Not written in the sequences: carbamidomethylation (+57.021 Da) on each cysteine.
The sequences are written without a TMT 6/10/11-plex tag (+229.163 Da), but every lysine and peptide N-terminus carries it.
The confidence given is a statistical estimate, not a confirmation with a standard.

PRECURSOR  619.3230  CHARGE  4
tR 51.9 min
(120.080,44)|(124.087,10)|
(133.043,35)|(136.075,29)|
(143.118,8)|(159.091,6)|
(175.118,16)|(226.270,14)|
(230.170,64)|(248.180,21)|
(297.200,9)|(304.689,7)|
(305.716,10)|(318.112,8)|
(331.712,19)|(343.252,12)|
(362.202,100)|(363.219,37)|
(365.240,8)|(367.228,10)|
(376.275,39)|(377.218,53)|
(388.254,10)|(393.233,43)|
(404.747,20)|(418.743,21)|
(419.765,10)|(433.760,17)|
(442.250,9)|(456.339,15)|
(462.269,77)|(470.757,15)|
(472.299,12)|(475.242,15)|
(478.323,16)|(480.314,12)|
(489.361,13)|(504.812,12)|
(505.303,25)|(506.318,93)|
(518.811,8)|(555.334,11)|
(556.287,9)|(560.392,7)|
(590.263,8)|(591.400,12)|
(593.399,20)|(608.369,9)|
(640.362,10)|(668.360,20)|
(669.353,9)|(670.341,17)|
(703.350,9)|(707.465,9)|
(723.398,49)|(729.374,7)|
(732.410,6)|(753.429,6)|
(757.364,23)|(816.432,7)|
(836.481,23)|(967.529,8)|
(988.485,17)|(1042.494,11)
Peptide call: AFGYVCGGEGQHQFFAIK
Estimated probability: 90%
Molecular formula: C109[13C]8H170N26[15N]2O29S | Precursor mass error: +0.4 ppm | Intensity explained: 22% | Backbone bonds with an ion: 6 of 17 | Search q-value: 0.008 | Taxon: Homo sapiens | Precursor neutral mass: 2473.263 Da | Order taken from the database: A1-G3, V5-F14
Peak labels: {"intact tag": 230.17, "immonium F": 120.08, "y1": 376.28, "immonium C(cam)": 133.04, "immonium Y": 136.08, "b3": 505.30, "b4": 668.36, "y2": 489.36, "a4": 640.36, "y4": 707.47, "y3": 560.39}

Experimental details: The sample originates from Homo sapiens. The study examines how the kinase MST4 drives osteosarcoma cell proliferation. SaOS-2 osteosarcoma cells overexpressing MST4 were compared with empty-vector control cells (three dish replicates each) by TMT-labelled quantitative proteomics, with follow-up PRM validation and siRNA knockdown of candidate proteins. The digest was prepared with trypsin. The mass spectrometer used was Orbitrap Fusion, with HCD as the fragmentation method.